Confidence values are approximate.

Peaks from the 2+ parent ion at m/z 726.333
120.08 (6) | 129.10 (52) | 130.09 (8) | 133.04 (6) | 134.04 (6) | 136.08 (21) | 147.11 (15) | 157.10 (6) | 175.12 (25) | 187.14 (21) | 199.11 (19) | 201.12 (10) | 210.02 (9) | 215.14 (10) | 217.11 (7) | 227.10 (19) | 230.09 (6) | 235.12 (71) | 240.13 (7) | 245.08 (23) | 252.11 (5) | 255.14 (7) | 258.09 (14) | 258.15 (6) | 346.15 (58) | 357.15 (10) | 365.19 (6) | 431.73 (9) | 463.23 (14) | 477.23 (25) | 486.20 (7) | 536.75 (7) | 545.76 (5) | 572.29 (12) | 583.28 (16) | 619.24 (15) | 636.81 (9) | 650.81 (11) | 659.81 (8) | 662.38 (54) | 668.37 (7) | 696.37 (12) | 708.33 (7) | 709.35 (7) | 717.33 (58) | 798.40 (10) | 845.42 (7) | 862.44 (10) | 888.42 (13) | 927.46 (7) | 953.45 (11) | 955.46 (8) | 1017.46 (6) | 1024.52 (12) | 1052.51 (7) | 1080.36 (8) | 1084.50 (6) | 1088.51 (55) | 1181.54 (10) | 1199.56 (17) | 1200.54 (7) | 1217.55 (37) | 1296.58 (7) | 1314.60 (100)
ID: HPEAERLPC[Carbamidomethyl]VED 99%
Modifications: carbamidomethylation on C9
Theoretical neutral mass: 1450.6511 Da
Share of listed intensity explained: 55%
Bond coverage: 8 of 11
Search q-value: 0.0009
Stretches of unproven order: R6-L7, P8-C9, V10-E11
Assigned peaks: 133.04 is immonium C(cam), 134.04 is y1, 199.11 is int. PE-CO, 217.11 is b2-H2O, 227.10 is int. PE, 230.09 is int. PC[Carbamidomethyl]-CO, 235.12 is b2, 245.08 is y2-H2O, 258.09 is int. PC[Carbamidomethyl], 346.15 is b3-H2O, 486.20 is int. PC[Carbamidomethyl]VE, 536.75 is b9-H2O²⁺, 545.76 is b9²⁺, 583.28 is int. PEAER, 619.24 is y5, 650.81 is b11-H2O²⁺, 659.81 is b11²⁺, 696.37 is int. PEAERL, 717.33 is parent-H2O²⁺, 888.42 is y7, 1017.46 is y8, 1088.51 is y9, 1200.54 is y10-NH3, 1217.55 is y10, 1296.58 is y11-H2O, 1314.60 is y11

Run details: Digestion protease: trypsin. Acquisition details: instrument Q Exactive, fragmentation HCD.